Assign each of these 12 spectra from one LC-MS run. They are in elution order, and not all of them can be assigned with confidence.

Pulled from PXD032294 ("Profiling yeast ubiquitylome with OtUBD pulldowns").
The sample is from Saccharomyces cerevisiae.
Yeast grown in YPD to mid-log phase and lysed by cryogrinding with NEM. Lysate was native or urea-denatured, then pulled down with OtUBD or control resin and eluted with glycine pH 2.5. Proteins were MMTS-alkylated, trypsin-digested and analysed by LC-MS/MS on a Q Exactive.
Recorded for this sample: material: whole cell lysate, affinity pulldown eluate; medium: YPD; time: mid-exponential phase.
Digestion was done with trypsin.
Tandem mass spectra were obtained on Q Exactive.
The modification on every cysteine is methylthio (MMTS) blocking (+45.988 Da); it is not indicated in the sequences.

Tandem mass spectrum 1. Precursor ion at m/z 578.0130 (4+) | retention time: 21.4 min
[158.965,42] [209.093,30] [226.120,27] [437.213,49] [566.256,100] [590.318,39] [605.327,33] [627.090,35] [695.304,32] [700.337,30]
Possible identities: {"HGLEEEKEEHEENNSENKK": "60%", "none of these": "40%"}
Ions assigned:
566.256: b5
437.213: b4
605.327: y5
695.304: b6

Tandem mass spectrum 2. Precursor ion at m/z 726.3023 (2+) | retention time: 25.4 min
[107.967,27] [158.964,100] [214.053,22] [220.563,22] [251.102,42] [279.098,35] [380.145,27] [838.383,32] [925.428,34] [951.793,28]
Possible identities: {"DYTM(+15.99)SSSTASSGNK": "90%"}
Molecular formula: C56H90N16O27S
Mass error: +1.3 ppm
Protein match: Magnesium transporter ALR1 (ALR1, Q08269)
Order taken from the database: D1-Y2, S6-K14
Ions assigned:
251.102: a2
279.098: b2
925.428: y10
838.383: y9
380.145: b3

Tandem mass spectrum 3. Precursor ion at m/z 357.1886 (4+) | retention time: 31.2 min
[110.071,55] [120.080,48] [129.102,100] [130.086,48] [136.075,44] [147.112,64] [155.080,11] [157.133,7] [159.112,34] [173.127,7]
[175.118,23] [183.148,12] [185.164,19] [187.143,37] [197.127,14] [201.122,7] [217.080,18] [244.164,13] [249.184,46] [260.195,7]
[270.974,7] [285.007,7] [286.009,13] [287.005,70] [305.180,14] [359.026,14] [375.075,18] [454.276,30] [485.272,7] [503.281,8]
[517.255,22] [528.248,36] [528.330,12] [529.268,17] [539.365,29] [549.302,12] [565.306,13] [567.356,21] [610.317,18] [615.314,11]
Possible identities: {"KQLDSTVHPDTGK": "90%"}
Molecular formula: C60H100N18O22
Mass error: -0.5 ppm
Protein match: Sideroflexin FSF1 (FSF1, Q12029)
Order taken from the database: K1-D4, S5-H8, P9-D10, T11-G12
Ions assigned:
129.102: y1-H2O
147.112: y1
110.071: imm H
130.086: y1-NH3
120.080: b2-H2O++
517.255: y5
305.180: y3
485.272: b4

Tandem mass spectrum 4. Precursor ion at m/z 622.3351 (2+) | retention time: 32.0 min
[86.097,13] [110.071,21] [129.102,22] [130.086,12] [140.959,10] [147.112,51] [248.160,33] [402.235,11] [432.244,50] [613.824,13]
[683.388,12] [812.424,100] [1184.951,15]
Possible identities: {"RPQSTLEPSTK": "90%"}
Molecular formula: C52H90N16O19
Mass error: -0.9 ppm
Protein match: ISWI one complex protein 2 (IOC2, Q12072)
Order taken from the database: R1-L6, P8-S9
Ions assigned:
812.424: b7
147.112: y1
432.244: y4
248.160: y2
129.102: y1-H2O
86.097: imm L/I
613.824: precursor-NH3++
683.388: b6
130.086: y1-NH3

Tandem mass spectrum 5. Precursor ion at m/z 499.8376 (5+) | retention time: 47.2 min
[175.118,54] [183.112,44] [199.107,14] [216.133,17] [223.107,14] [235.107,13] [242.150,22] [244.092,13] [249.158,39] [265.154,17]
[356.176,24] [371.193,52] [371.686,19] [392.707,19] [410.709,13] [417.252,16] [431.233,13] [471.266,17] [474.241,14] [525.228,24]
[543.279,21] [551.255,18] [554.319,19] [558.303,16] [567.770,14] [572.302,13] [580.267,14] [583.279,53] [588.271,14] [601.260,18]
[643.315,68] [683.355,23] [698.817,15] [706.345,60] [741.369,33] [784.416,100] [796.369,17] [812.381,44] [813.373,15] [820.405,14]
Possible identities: {"TPSYSTSSHTIASGGNYTEHNKR": "90%"}
Molecular formula: C104H159N33O39
Mass error: +1.7 ppm
Protein match: Vacuolar zinc transporter COT1 (COT1, P32798)
Order taken from the database: T1-P2, S3-T10, I11-S13, G14-N16, N21-K22
Ions assigned:
784.416: y6
175.118: y1
525.228: b10++
683.355: y5
392.707: y6++
554.319: y4
551.255: y9-NH3++
417.252: y3
199.107: b2
588.271: y10++
474.241: y7++

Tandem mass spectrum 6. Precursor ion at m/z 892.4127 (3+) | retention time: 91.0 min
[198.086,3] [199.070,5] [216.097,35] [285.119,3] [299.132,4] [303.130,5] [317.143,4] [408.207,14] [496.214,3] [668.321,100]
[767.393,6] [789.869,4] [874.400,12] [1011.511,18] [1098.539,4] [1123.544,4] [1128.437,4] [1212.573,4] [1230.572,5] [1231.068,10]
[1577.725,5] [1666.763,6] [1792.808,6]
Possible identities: {"SQSQTYDSISHTQNSPFVPYSSSK": "90%"}
Molecular formula: C115H171N31O43
Mass error: +0.6 ppm
Protein match: Casein kinase I homolog 3 (YCK3, P39962)
Order taken from the database: S1-Q2, Q4-S10, H11-Q13, P16-F17, P19-Y20, S21-K24
Ions assigned:
668.321: y6
216.097: b2
1011.511: y9
408.207: y4
1231.068: y22++ isotope
767.393: y7
199.070: b2-NH3
303.130: b3
1230.572: y22++
317.143: int(SQT)
1212.573: y11
1098.539: y10
789.869: y14++
299.132: int(NSP)
198.086: b2-H2O
285.119: b3-H2O

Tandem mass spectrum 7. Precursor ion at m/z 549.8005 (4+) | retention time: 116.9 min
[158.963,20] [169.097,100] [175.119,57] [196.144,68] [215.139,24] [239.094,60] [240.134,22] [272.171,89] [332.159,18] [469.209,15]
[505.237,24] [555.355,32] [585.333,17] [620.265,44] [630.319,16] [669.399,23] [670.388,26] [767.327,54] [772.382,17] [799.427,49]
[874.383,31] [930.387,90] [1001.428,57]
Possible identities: {"IKELAVDEELEKEDGLIPR": "90%"}
Molecular formula: C96H162N24O34
Mass error: +2.0 ppm
Protein match: Nuclear protein localization protein 4 (NPL4, P33755)
Order taken from the database: I1-A5, V6-E9, L10-K12, D14-I17
Ions assigned:
272.171: y2
175.119: y1
799.427: y7
555.355: b5
670.388: y6
585.333: y10++

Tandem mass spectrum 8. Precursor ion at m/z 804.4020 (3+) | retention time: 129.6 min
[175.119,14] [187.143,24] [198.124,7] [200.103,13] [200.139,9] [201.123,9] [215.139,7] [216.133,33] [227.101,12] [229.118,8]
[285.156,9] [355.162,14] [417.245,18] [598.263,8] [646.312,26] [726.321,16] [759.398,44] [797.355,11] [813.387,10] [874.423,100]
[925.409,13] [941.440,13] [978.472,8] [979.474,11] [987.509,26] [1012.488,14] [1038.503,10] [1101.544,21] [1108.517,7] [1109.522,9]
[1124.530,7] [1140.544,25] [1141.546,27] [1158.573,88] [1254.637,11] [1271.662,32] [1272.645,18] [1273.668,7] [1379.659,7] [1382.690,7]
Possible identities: {"SKPEQGWQAQIGNIDINDLER": "99%"}
Molecular formula: C103H163N31O36
Mass error: -1.5 ppm
Protein match: Protein SST2 (SST2, P11972)
Order taken from the database: S1-K2, P3-W7, N17-D18, L19-E20
Ions assigned:
874.423: y7
1158.573: y10
759.398: y6
216.133: b2
1271.662: y11
1141.546: y10-NH3
987.509: y8
646.312: y5
1140.544: b10
1101.544: y9
417.245: y3
726.321: int(PEQGWQ)
1012.488: b9
175.119: y1
355.162: int(PEQ)
200.103: int(QA)
941.440: b8
227.101: int(PE)
1254.637: y11-NH3
813.387: b7
201.123: int(ID-CO)
285.156: int(IGN)
598.263: int(PEQGW)
229.118: int(ID)
1382.690: y12-NH3
198.124: b2-H2O

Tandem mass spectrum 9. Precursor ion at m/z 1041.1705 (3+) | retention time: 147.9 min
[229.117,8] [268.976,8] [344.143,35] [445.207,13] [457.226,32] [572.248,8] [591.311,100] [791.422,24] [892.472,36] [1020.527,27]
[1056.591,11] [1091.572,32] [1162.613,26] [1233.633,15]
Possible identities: {"IDDLLDWDGPKSDTDTTAAAQTSLPFAEK": "90%"}
Molecular formula: C136H209N33O51
Mass error: +3.9 ppm
Protein match: Epsin-5 (ENT5, Q03769)
Order taken from the database: I1-D2, L5-T17, S23-L24, P25-K29
Ions assigned:
591.311: y5
892.472: y8
344.143: b3
457.226: b4
1091.572: y10
1020.527: y9
1162.613: y11
791.422: y7
1233.633: y12
445.207: int(PFAE)
229.117: b2

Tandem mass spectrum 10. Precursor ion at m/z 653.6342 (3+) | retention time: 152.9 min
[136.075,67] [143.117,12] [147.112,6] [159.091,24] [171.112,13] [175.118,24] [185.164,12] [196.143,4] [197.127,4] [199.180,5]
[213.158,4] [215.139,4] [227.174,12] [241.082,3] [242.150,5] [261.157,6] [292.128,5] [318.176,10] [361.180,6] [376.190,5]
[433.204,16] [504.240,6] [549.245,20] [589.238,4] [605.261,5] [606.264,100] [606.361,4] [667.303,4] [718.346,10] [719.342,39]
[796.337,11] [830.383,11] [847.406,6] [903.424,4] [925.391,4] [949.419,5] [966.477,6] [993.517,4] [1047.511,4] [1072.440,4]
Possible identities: {"VAAWWDYGYQIGGMADR": "99%"}
Molecular formula: C90H123N23O25S
Mass error: +1.4 ppm
Protein match: Dolichyl-diphosphooligosaccharide--protein glycosyltransferase subunit STT3 (STT3, P39007)
Order taken from the database: V1-A2, W4-G8, G13-M14, A15-D16
Ions assigned:
606.264: y6
136.075: imm Y
719.342: y7
159.091: imm W
175.118: y1
549.245: y5
171.112: b2
143.117: a2
830.383: y8-NH3
847.406: y8
361.180: y3
949.419: b8
242.150: b3
292.128: int(YQ)
589.238: y6-NH3

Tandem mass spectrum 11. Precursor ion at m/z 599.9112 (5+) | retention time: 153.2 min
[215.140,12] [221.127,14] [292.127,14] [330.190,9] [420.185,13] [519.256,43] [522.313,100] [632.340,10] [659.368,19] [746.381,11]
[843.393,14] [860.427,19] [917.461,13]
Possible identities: {"YQQVLNNILTTFKGDITEEEHPIHR": "90%"}
Molecular formula: C133H207N37O42
Mass error: -0.1 ppm
Protein match: Pumilio homology domain family member 6 (PUF6, Q04373)
Order taken from the database: Y1-Q2, I8-E18, P22-R25
Ions assigned:
522.313: y4
519.256: b4
860.427: b7
659.368: y5
292.127: b2
843.393: b7-NH3
917.461: y7
420.185: b3
215.140: int(LT)
746.381: b6
632.340: b5
330.190: y5++

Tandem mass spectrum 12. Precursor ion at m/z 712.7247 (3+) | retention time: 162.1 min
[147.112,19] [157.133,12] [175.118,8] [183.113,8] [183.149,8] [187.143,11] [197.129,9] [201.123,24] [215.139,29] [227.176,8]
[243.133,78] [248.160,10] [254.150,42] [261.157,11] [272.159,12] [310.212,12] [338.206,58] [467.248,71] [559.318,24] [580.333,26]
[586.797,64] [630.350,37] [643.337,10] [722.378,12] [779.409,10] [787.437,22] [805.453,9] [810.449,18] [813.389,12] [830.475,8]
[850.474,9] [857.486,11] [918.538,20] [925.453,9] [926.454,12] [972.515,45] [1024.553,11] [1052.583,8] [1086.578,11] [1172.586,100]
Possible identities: {"(-17.03)-QILEILSALPNDQKENVTK": "90%"}
Molecular formula: C94H158N24O32
Mass error: +2.3 ppm
Protein match: Vacuolar-sorting protein BRO1 (BRO1, P48582)
Order taken from the database: Q1-L3, S7-A8, P10-V17
Ions assigned:
1172.586: y10
243.133: int(LE)
467.248: b4
586.797: y10++
338.206: b3
254.150: int(LSA-H2O)
215.139: int(LE-CO)
580.333: b5
201.123: int(LS)
147.112: y1
272.159: int(LSA)
310.212: a3
722.378: y13++
643.337: y11++
248.160: y2
197.129: a2
227.176: int(IL)
183.113: int(LS-H2O)